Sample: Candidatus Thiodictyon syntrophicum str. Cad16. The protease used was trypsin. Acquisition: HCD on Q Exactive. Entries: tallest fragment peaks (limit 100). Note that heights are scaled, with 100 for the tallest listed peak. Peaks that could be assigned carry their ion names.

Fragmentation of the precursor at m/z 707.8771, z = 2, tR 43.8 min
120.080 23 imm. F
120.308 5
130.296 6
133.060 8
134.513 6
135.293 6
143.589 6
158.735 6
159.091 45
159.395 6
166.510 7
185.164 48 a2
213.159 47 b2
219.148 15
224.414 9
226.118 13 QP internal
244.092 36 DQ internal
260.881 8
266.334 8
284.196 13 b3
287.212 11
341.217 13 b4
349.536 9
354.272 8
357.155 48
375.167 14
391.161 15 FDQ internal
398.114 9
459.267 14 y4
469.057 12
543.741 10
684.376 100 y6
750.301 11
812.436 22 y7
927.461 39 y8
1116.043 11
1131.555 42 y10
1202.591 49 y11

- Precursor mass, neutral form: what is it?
  That works out to 1413.740 Da: (m/z − 1.00728) × 2.

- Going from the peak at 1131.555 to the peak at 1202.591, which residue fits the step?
  Difference 71.036, in line with alanine (A) (residue mass 71.037).

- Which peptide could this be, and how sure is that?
  VLAGFDQPQGQVR
Assignment confidence: 0.99

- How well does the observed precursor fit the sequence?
  The calculated value is m/z 707.8755, and the resulting error is +2.2 ppm.

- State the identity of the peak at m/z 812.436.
  The peak at m/z 812.436 is y7: the last 7 residues (QPQGQVR), charge 1+.

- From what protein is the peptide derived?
  CTP synthase (pyrG, A0A2K8UBS0), residues 282 to 294.

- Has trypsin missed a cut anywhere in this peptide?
  There are none.